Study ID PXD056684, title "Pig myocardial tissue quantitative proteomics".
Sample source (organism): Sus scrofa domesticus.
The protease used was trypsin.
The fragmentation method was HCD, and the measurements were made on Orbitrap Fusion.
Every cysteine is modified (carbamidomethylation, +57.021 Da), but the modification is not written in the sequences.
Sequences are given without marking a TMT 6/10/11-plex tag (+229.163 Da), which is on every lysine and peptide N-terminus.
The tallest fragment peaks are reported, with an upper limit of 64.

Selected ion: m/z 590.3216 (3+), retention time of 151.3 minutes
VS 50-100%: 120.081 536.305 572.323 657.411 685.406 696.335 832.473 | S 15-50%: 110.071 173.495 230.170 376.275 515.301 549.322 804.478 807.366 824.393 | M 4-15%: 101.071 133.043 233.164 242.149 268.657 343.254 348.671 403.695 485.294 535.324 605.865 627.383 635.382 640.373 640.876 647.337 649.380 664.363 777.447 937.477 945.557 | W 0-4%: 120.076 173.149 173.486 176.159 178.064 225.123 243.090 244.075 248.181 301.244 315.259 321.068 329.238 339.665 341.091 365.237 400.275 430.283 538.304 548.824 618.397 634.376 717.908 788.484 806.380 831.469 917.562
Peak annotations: 101.071 (imm(Q)), 120.081 (imm(F)), 133.043 (imm(C(cam))), 230.170 (intact tag), 242.149 (internal LQ), 268.657 (y2++), 315.259 (a1+), 321.068 (internal CC), 343.254 (b1+), 348.671 (y3++), 376.275 (y1+), 400.275 (b2+), 515.301 (b3+), 536.305 (y2+), 572.323 (b4+), 657.411 (a5+), 685.406 (b5+), 696.335 (y3+), 804.478 (a6+), 806.380 (y4-H2O+), 807.366 (y4-NH3+), 824.393 (y4+), 832.473 (b6+), 917.562 (a7+), 937.477 (y5+), 945.557 (b7+)
Peptide call: LGDGLFLQCCK
Posterior probability: 99%
Calculated mass: 1767.9417 Da
Mass error: +0.7 ppm
Backbone bonds with an ion: 10 of 10
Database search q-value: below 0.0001
Measured neutral mass: 1767.943 Da
Residues whose order the peaks leave open: none